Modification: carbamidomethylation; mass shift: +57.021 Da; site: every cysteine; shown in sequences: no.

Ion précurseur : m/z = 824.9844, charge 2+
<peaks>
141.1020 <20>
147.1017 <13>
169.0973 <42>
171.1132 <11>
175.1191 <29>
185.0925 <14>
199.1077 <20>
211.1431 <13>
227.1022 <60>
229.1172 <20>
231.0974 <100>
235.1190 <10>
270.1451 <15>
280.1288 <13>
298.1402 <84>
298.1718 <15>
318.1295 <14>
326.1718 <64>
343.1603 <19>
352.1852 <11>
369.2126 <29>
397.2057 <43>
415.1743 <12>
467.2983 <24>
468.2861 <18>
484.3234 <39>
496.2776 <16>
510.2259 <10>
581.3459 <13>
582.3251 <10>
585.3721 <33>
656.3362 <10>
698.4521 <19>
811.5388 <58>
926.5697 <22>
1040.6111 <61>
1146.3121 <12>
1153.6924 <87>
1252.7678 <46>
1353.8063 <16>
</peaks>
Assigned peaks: 175.1191 -> y1+ +R, 484.3234 -> y4+ +PLV, 585.3721 -> y5+ +T, 698.4521 -> y6+ +I, 811.5388 -> y7+ +L, 926.5697 -> y8+ +D, 1040.6111 -> y9+ +N, 1153.6924 -> y10+ +L, 1252.7678 -> y11+ +V, 169.0973 -> b2+ +AP, 298.1402 -> b3+ +E, 397.2057 -> b4+ +V, 496.2776 -> b5+ +V, 467.2983 -> y4-NH3+, 280.1288 -> b3-H2O+, 141.1020 -> a2+, 270.1451 -> a3+, 369.2126 -> a4+, 171.1132 -> internal TP-CO, 199.1077 -> internal TP, 211.1431 -> internal PL, 227.1022 -> internal PE, 229.1172 -> internal EV, 326.1718 -> internal PEV, 343.1603 -> internal LND
Top candidate: APEVVLNDLITPLVR (99%)
PTMs: none | Theoretical neutral mass: 1647.9560 Da | Intensity explained: 76% | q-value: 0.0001 | From protein: eIF-2-alpha kinase activator GCN1 (MMYC01_202657, A0A175WD14) | Position in protein: 278-292 | Protein's organism: Madurella mycetomatis | Measured neutral mass: 1647.954 Da | Order taken from the database: A1-P2, P12-V14

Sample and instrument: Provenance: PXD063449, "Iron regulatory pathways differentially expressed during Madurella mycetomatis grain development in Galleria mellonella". Sample source (organism): Madurella mycetomatis. The sample: strain: MM55; material: mycelia; treatment: iron limitation; time: 7 days; medium: iron-deplete yeast nitrogen base with glucose and glutamine, pH 6.5; extract: SDS lysate, FASP tryptic digest. Proteins were subjected to digestion with trypsin. The measurements used Q Exactive as the mass spectrometer and HCD for fragmentation.